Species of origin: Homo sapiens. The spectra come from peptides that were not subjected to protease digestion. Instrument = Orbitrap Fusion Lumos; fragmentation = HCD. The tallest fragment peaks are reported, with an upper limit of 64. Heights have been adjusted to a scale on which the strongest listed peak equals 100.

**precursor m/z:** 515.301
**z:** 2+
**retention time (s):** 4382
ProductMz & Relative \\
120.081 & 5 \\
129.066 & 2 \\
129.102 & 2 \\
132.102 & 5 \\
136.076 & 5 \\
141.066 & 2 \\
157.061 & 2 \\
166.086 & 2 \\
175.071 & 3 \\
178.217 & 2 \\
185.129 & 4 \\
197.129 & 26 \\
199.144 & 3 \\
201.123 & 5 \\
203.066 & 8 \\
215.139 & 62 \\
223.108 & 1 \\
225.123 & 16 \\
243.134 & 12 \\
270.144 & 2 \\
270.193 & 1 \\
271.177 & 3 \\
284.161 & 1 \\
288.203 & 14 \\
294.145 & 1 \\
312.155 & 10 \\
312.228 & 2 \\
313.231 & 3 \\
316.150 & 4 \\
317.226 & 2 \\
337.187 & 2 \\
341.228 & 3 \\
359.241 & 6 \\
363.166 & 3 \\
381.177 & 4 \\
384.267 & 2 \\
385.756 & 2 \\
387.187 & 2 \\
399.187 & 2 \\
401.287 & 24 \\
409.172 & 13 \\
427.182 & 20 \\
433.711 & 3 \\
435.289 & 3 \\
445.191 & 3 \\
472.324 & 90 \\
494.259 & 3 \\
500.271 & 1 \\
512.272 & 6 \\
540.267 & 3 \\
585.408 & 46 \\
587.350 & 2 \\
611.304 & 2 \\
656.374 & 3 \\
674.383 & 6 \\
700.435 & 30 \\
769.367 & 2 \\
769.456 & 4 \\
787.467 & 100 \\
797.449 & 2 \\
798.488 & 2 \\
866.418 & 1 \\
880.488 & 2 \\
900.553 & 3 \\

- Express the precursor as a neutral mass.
  The m/z less the proton mass (1.00728), all multiplied by 2, is 1028.587 Da.

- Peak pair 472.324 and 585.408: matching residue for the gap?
  The residue matching the gap of 113.084 is leucine or isoleucine (L/I), residue mass 113.084.

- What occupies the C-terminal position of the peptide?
  Residue: leucine or isoleucine (L/I).

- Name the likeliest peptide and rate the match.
  - ELSDIALRI - firm

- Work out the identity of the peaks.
  m/z 787.467: y7
m/z 472.324: y4
m/z 215.139: a2
m/z 585.408: y5
m/z 700.435: y6
m/z 401.287: y3
m/z 427.182: b4-H2O
m/z 225.123: b2-H2O
m/z 288.203: y2
m/z 243.134: b2
m/z 312.155: b3-H2O
m/z 203.066: internal SD
m/z 201.123: internal LS
m/z 132.102: y1
m/z 316.150: internal LSD
m/z 185.129: internal IA
m/z 769.456: y7-H2O
m/z 900.553: y8
m/z 341.228: internal ALR
m/z 540.267: b5-H2O
m/z 445.191: b4
m/z 271.177: y2-NH3
m/z 175.071: internal SD-CO
m/z 387.187: internal SDIA
m/z 880.488: b8-H2O
m/z 611.304: b6-H2O
m/z 270.193: y2-H2O

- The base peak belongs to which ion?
  m/z 787.467 is assigned as y7, that is, the last 7 residues (SDIALRI), charge 1+.

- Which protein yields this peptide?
  Fructose-bisphosphate aldolase C (ALDOC, P09972), residues 15 to 23.

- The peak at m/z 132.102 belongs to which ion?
  The annotation at m/z 132.102 is y1, which stands for the last residue (I), charge 1+.

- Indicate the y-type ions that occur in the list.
  y1, y2, y3, y4, y5, y6, y7 and y8.